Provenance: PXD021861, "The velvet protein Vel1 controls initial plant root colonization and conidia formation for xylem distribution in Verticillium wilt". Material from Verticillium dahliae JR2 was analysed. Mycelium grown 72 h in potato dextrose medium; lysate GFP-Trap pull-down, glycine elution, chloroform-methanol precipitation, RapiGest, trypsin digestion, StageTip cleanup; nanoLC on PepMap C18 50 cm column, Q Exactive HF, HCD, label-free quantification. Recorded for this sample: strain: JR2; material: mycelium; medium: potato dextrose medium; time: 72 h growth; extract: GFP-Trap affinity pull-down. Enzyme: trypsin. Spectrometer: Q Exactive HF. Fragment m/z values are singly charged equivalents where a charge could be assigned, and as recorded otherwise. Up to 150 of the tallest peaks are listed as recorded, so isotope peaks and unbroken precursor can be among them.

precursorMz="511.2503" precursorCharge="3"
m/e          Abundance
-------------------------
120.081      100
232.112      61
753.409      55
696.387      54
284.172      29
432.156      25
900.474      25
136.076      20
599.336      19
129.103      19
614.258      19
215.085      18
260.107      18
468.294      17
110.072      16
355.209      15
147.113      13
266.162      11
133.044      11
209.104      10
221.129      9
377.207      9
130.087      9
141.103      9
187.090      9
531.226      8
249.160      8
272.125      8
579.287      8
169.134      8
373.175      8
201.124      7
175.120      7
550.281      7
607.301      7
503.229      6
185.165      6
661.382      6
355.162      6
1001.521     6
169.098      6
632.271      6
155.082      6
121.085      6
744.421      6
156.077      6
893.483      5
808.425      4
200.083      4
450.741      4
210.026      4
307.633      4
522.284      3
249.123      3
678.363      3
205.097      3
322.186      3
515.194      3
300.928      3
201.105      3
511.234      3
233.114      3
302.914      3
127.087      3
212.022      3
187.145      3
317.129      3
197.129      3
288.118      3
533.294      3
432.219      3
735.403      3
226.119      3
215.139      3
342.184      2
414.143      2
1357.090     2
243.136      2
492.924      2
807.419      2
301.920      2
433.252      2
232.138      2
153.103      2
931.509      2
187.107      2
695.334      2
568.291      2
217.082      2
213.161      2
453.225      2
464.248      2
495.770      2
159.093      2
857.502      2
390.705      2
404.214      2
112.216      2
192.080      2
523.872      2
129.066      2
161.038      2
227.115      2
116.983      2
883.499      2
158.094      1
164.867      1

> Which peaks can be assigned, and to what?
- y1, 147.113
- y2, 284.172
- y3, 355.209
- y4, 468.294
- y5, 599.336
- y6, 696.387
- y7, 753.409
- y7^2, 377.207
- y8, 900.474
- y8^2, 450.741
- y9, 1001.521
- b2, 260.107
- b3, 317.129
- b4, 432.156
- b5, 531.226
- b6, 632.271
- y1-H2O, 129.103
- y1-NH3, 130.087
- y2-H2O, 266.162
- b4-H2O, 414.143
- b6-H2O, 614.258
- a1, 133.044
- a2, 232.112
- a5, 503.229
- int. GP-CO, 127.087
- int. GP, 155.082
- int. VT, 201.124
- int. FG, 205.097
- int. AH, 209.104
- int. TF-CO, 221.129
- int. TF, 249.123
- int. VGD, 272.125
- int. LAH, 322.186
- int. PML, 342.184
- int. GDVT, 373.175
- int. MLAH, 453.225
- int. PMLAH, 550.281
- imm H, 110.072
- imm F, 120.081
- imm F M+1, 121.085
- a2 M+1, 233.114

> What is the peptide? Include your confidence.
C[Carbamidomethyl]VGDVTFGPMLAHK
Match probability: 99%

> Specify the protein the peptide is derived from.
Dihydrolipoyl dehydrogenase (BJF96_g10033, A0A2J8D0L6), residues 352 to 365.

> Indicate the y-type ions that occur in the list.
y1, y2, y3, y4, y5, y6, y7, y8 and y9.